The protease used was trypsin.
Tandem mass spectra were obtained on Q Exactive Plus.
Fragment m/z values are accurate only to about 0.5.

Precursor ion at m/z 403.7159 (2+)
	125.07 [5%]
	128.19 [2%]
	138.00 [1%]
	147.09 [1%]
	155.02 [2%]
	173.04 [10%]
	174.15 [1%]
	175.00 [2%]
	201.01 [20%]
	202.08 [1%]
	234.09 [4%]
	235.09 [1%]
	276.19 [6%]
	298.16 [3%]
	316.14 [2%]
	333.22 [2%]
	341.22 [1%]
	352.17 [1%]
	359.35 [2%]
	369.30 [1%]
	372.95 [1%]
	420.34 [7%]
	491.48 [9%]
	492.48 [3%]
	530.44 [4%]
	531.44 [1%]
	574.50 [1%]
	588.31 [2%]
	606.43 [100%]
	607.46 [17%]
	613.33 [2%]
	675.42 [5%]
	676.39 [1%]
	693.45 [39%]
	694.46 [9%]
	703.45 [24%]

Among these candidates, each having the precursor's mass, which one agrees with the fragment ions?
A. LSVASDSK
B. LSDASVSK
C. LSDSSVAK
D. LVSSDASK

Which one? B, LSDASVSK. Matched b and y fragment ions: 5 for A, 9 for B, 6 for C and 4 for D.

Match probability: 0.99
Annotated peaks: a2 = 173.04, b2 = 201.01, y2 = 234.09, b3-H2O = 298.16, y4 = 420.34, y5 = 491.48, y5 M+1 = 492.48, y6 = 606.43, y6 M+1 = 607.46, y7-H2O = 675.42, y7 = 693.45, y7 M+1 = 694.46